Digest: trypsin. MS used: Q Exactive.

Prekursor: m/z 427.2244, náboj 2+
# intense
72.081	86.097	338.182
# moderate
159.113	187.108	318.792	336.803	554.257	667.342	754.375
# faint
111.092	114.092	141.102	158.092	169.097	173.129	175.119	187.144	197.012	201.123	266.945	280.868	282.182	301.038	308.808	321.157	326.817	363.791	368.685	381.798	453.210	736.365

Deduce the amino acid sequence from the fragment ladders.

Precursor m/z 427.2244, charge 2+, neutral mass 852.434 Da.

Stepping through the y ions from the C-terminus, beginning from water plus a proton (19.018):
y1 175.119: +156.101 = R
y2 338.182: +163.063 = Y
y3 453.210: +115.028 = D
y4 554.257: +101.047 = T
y5 667.342: +113.085 = L/I
y6 754.375: +87.033 = S
Last y -> MH+ (whole peptide): 99.07 = V

The matched peptide reads VSLTDYR and has a calculated mass of 852.434 Da. The ladders do not distinguish L from I.

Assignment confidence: confident
Annotation: 72.081 is immonium V; 338.182 is y2; 86.097 is immonium L/I; 159.113 is a2; 754.375 is y6; 554.257 is y4; 187.108 is b2; 667.342 is y5; 173.129 is int SL-CO; 453.210 is y3; 175.119 is y1; 368.685 is y6-H2O 2+; 201.123 is int SL; 282.182 is b3-H2O; 321.157 is y2-NH3; 169.097 is b2-H2O; 736.365 is y6-H2O; 158.092 is y1-NH3